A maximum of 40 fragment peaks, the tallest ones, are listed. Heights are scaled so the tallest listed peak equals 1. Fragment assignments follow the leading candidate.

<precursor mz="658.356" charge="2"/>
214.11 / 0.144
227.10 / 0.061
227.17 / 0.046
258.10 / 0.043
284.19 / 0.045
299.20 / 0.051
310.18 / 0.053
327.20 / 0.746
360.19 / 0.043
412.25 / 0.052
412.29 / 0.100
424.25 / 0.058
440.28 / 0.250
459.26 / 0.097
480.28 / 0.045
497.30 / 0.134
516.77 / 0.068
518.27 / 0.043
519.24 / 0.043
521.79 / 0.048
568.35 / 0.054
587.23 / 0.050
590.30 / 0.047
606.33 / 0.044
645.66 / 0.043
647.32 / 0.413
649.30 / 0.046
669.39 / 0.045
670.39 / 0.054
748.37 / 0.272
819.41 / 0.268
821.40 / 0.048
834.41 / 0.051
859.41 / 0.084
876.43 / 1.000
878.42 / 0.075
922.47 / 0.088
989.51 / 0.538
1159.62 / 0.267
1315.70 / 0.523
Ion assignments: 360.19 (y3), 459.26 (y4), 590.30 (y5), 647.32 (y6), 748.37 (y7), 819.41 (y8), 876.43 (y9), 989.51 (y10), 1159.62 (y12), 214.11 (b2), 327.20 (b3), 440.28 (b4), 497.30 (b5), 568.35 (b6), 669.39 (b7), 859.41 (y9-NH3), 412.29 (a4), 1315.70 (precursor), 227.17 (int IL), 284.19 (int GIL)
Assignment: [Carbamidomethyl]-VGILGATGMVGQR
Confidence: 90%
PTMs: carbamidomethylation on the N-terminus
Theoretical neutral mass: 1314.7078 Da
Share of listed intensity explained: 83%
Bond coverage: 10 of 12

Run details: Enzyme: trypsin.